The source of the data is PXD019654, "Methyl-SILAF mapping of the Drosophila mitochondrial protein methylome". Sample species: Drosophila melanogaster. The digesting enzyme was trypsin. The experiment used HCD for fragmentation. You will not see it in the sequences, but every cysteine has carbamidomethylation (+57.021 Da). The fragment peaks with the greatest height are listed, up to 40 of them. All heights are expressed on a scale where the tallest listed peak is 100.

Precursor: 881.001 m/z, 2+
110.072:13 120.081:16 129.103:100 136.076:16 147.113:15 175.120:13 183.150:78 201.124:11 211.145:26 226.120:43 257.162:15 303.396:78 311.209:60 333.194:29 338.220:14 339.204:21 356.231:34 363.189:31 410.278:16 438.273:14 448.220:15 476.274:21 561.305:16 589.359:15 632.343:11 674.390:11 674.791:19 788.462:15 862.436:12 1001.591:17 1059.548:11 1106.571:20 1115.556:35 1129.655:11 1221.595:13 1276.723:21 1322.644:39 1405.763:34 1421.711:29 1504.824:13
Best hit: GAKVEFQDALLLLSEK, probability 0.99
Theoretical neutral mass: 1759.9720 Da
Bond coverage: 10 of 15
From protein: Heat shock protein 60A (Hsp60A, O02649)
Protein's organism: Drosophila melanogaster
Stretches of unproven order: G1-K3, D8-L10, S14-E15
Fragment ions: 120.081 imm(F), 129.103 y1-H2O, 147.113 y1, 257.162 b3, 338.220 b4-H2O, 339.204 b4-NH3, 356.231 b4, 363.189 y3, 476.274 y4, 589.359 y5, 632.343 b6, 1001.591 y9, 1059.548 b10, 1129.655 y10, 1276.723 y11, 1405.763 y12, 1504.824 y13
Probable co-eluting peptide: AGPIVTDNGNFLLDWK, 2+, precursor 880.46. Ions: 226.120 b3, 333.194 y2, 438.273 b5, 448.220 y3, 561.305 y4, 674.390 y5, 1106.571 y9, 1221.595 y10, 1322.644 y11, 1421.711 y12